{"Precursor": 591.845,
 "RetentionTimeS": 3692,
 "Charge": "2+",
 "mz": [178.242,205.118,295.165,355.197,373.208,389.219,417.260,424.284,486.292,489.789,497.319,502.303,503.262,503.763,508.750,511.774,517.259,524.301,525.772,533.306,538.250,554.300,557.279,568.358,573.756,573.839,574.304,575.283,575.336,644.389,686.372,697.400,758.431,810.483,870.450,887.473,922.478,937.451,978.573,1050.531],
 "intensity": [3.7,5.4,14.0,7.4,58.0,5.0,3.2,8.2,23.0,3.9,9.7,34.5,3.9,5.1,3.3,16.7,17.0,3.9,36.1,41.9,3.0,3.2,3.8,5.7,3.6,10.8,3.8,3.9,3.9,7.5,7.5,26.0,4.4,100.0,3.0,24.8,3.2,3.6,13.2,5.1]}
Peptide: NRLLAELPASV (99%)
Chemical formula: C52H91N15O16; Cleavages seen: 6 of 10; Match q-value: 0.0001; Order not shown by the fragments: N1-L4, P8-A9
Annotated peaks:
m/z 205.118: y2
m/z 355.197: y4-18
m/z 373.208: y4
m/z 486.292: y5
m/z 489.789: b9^2
m/z 497.319: b4
m/z 524.301: b10-18^2
m/z 533.306: b10^2
m/z 568.358: b5
m/z 686.372: y7
m/z 697.400: b6
m/z 810.483: b7
m/z 978.573: b9
Probably co-isolated: FLRNINEYL, 2+, precursor 591.32. Ions: y2 295.165, b3 417.260, y4 538.250, b5 644.389, b6 758.431, b7 887.473, b8 1050.531

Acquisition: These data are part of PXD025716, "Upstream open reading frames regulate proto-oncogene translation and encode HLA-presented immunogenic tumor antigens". The material is from Homo sapiens. Sample details: material: CD34-enriched hematopoietic progenitor cells from mobilized blood; clinical group: benign (no hematological malignancy); extract: HLA class I peptides (W6/32 immunoaffinity); method: nano-LC-MS/MS, Orbitrap Fusion Lumos, CID, positive. Digestion protocol: none (no protease). Ion dissociation was performed by CID.